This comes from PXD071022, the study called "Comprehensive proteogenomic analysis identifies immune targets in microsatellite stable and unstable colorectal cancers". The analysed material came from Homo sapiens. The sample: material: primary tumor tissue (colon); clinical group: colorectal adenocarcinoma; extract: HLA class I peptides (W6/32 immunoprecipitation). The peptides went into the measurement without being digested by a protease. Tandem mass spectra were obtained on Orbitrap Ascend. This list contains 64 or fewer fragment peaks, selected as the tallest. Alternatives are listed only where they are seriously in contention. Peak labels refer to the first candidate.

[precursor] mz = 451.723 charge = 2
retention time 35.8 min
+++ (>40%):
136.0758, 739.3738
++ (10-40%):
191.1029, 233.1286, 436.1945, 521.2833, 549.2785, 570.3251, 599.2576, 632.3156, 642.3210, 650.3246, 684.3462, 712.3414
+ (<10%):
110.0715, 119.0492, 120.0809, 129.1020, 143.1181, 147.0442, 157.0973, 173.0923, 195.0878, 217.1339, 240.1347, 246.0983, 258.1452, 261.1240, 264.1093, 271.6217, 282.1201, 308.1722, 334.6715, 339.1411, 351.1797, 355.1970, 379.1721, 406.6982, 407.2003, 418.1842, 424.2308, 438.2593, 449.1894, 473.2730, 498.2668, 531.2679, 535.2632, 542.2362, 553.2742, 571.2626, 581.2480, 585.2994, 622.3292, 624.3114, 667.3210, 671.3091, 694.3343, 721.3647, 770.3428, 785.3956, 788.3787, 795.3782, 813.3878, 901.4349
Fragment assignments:
ion	m/z
y2 +TA	191.10
y5 +HGI	498.27
y6 +S	585.30
y7 +G	642.32
y8 +P	739.37
b2 +YP	261.12
b5 +GSH	542.24
b5++	271.62
b6 +G	599.26
b7 +I	712.34
b8 +T	813.39
b8++	407.20
y2-H2O	173.09
y7-H2O	624.31
y8-H2O	721.36
b6-H2O	581.25
b7-H2O	694.33
b8-H2O	795.38
a2	233.13
a6	571.26
a7	684.35
a8	785.40
int. HG	195.09
int. GSH-H2O	264.11
int. GSH	282.12
int. HGI	308.17
int. GSHG	339.14
int. PGSH	379.17
int. PGSHG	436.19
int. PGSHGI	549.28
immonium H	110.07
immonium Y	136.08
Sequence: YPGSHGITA (confident)
Modified residues: none
Monoisotopic mass: 901.4294 Da
Explained intensity: 70%
Bond coverage: 8 of 8
Protein: Focal adhesion kinase 1 (PTK2, Q05397)
Protein positions: 747-755
Measured neutral mass: 901.431 Da
Residues whose order the peaks leave open: none